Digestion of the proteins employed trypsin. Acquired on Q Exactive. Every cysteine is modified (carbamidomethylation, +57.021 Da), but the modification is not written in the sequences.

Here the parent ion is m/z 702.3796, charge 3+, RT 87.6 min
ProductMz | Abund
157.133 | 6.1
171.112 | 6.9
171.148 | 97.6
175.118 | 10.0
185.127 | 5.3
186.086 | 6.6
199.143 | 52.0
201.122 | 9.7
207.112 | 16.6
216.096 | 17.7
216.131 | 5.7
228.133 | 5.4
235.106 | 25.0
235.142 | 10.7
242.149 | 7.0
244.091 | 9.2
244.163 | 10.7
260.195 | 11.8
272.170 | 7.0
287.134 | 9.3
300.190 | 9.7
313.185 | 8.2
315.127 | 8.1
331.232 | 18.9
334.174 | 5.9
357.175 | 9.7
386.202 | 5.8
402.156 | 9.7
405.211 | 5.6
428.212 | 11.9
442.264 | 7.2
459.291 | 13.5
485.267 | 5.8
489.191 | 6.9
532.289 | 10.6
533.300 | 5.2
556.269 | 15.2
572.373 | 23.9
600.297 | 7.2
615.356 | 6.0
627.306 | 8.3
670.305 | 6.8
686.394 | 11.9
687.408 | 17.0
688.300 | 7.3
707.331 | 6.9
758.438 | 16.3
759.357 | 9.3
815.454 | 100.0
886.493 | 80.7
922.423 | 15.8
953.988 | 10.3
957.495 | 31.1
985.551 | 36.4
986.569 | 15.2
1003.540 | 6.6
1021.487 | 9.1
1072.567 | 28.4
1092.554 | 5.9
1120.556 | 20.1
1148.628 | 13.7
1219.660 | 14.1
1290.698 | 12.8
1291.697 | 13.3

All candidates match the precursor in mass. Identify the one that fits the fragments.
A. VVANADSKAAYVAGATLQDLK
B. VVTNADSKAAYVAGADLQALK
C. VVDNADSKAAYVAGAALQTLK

The answer is B.

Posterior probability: 0.99
Fragment ions:
y2+	260.195
y3+	331.232
y4+	459.291
y5+	572.373
y6+	687.408
y7+	758.438
y8+	815.454
y9+	886.493
y10+	985.551
y11+	1148.628
y12+	1219.660
y13+	1290.698
y19++	953.988
b2+	199.143
b3+	300.190
b5+	485.267
b6+	600.297
b10+	957.495
b11+	1120.556
y4-NH3+	442.264
b7-NH3+	670.305
a2+	171.148
int AL-CO	157.133
int VA	171.112
int AL	185.127
int NA	186.086
int VT	201.122
int AY-CO	207.112
int TN	216.096
int SK	216.131
int VAG	228.133
int AY	235.106
int LQ	242.149
int GAD	244.091
int TNA	287.134
int LQA	313.185
int AGAD	315.127
int AYV	334.174
int DLQ	357.175
int VTNA	386.202
int TNAD	402.156
int AAYV	405.211
int ADLQ	428.212
y13+ isotope	1291.697